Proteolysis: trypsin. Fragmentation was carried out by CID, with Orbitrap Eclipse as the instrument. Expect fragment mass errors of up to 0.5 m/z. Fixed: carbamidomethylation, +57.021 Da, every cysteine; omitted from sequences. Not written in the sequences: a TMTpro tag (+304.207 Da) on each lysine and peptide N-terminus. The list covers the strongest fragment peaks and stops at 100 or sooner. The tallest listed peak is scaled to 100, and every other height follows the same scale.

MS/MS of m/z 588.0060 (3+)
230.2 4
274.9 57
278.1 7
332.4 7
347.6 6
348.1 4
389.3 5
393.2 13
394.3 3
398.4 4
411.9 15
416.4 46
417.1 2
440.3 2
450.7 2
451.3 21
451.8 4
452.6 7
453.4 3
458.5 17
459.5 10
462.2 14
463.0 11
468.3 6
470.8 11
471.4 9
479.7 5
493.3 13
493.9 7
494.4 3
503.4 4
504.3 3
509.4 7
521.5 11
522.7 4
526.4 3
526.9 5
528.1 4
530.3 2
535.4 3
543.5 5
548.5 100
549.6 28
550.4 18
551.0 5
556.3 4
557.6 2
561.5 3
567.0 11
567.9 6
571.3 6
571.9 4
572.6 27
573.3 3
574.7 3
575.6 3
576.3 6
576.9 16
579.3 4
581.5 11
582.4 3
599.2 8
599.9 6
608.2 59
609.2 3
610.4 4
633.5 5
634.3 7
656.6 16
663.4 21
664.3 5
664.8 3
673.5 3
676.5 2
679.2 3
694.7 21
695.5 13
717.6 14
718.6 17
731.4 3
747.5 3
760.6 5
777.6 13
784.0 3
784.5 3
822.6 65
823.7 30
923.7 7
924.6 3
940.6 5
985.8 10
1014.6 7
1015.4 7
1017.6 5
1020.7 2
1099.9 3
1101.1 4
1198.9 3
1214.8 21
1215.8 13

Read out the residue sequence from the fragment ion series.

Precursor m/z = 588.0060, charge = 3+, neutral mass = 1760.996 Da.

Beginning at water plus a proton (19.018), read the y ions from the C-terminus:
y1 451.3: +432.3 = K(+304.21)
y2 548.5: +97.2 = P
y3 663.4: +114.9 = D
y4 777.6: +114.2 = N
y5 940.6: +163.0 = Y
From the final y ion to the full peptide (MH+): 821.4 = a gap that this step does not resolve

With a proton (1.007) as the starting point, the b ladder from the N-terminus reads:
b2 581.5: +580.5 = a gap consistent with E + F, or E + M(+15.99), or L/I + Y, after taking off the terminal +304.21
b3 694.7: +113.2 = L/I
b4 822.6: +127.9 = Q
b5 985.8: +163.2 = Y
b7 1214.8: +229.0 = a gap consistent with D + N, or Q + T
End of the b ladder to MH+ - H2O: 529.2 = a gap consistent with K(+304.21) + P

The steps fix (580.5 Da)LQYNDPK, where a mass stands for residues that they leave open. L = Leu or Ile.

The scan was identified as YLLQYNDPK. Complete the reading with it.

580.5 Da is (tmtpro)-YL, whose residues add up to 580.355.
The whole peptide comes to 1760.996 Da, against 1760.996 measured.

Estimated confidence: 99%
Peaks accounted for: 548.5 [y2]; 822.6 [b4]; 608.2 [b7++]; 274.9 [y2++]; 823.7 [b4 13C]; 549.6 [y2 13C]; 694.7 [b3]; 451.3 [y1]; 1214.8 [b7]; 663.4 [y3]; 656.6 [b8++]; 411.9 [b4++]; 493.3 [b5++]; 1215.8 [b7 13C]; 777.6 [y4]; 581.5 [b2]; 470.8 [y5++]; 985.8 [b5]; 940.6 [y5]; 389.3 [y4++]; 664.3 [y3 13C]; 582.4 [b2 13C]